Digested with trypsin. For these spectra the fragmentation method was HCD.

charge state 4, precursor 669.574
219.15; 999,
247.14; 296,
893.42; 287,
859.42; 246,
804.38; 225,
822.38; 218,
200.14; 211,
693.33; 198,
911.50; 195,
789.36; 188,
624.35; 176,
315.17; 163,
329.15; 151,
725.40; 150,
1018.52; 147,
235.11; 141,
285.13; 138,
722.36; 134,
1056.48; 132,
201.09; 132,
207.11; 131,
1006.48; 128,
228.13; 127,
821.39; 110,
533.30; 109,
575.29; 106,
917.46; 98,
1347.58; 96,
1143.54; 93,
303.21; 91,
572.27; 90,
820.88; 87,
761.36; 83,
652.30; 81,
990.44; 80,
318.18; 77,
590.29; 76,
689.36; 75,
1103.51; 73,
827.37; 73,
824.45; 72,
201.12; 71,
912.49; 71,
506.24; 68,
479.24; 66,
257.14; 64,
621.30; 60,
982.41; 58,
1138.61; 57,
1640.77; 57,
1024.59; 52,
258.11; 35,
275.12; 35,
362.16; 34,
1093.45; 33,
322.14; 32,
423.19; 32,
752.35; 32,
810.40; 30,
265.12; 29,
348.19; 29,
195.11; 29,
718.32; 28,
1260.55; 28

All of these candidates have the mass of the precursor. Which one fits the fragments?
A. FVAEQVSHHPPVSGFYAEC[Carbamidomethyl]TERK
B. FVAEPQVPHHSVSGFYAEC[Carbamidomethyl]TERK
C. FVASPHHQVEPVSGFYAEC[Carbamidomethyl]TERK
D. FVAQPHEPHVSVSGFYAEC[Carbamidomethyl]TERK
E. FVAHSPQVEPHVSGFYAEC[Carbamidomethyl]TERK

Answer: A (FVAEQVSHHPPVSGFYAEC[Carbamidomethyl]TERK). b and y ions matched in the spectrum: 14 for A, 11 for B, 11 for C, 11 for D and 11 for E.

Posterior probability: 0.99
Peak labels: PP internal = 195.11, QV-CO internal = 200.14, AE internal = 201.09, YA-CO internal = 207.11, a2 = 219.15, QV internal = 228.13, YA internal = 235.11, b2 = 247.14, EQ internal = 258.11, HH internal = 275.12, y2 = 303.21, b3 = 318.18, AEQ internal = 329.15, SHH internal = 362.16, y4 = 533.30, b5 = 575.29, y5 = 693.33, y6-H2O = 804.38, b15++ = 810.40, y14++ = 820.88, y14++ 13C = 821.39, y6 = 822.38, y7 = 893.42, y8 = 1056.48, y10 = 1260.55, y11 = 1347.58, y14 = 1640.77
Further peaks fit a co-eluting peptide: TVNLSVTPSPAPR (2+), giving b2 = 201.12, b3 = 315.17, y6 = 624.35, y7 = 725.40, y9 = 911.50